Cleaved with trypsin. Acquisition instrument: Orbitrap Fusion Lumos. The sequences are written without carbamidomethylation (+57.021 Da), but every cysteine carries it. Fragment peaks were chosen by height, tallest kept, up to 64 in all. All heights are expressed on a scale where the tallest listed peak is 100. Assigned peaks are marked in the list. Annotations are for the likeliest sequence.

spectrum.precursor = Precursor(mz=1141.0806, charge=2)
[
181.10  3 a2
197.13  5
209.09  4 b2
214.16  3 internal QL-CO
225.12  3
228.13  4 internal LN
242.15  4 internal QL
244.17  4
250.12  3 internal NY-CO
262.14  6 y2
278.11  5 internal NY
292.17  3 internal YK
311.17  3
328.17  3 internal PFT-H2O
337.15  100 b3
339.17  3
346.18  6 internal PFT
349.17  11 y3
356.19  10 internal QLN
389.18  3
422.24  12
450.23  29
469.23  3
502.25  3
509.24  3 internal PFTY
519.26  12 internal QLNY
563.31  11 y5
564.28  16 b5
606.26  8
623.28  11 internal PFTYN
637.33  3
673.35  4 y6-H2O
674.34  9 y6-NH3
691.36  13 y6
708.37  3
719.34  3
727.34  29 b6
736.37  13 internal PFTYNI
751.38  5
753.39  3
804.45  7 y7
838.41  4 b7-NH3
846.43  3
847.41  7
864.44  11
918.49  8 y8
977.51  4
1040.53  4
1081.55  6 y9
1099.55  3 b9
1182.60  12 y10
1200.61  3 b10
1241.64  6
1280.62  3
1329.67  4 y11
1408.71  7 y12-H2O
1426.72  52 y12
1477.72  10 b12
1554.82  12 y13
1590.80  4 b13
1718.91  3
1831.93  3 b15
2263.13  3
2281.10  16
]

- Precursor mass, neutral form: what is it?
  2280.147 Da, from (m/z − 1.00728) × 2.

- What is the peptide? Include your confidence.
  1) (-17.03)-QPQLNYKPFTYNIQLTSDK (0.99)

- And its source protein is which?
  Hemocyanin C-terminal domain-containing protein (g.40490, A0A1B6F4M6, Cuerna arida), residues 33 to 51 (shared; other genes: 2).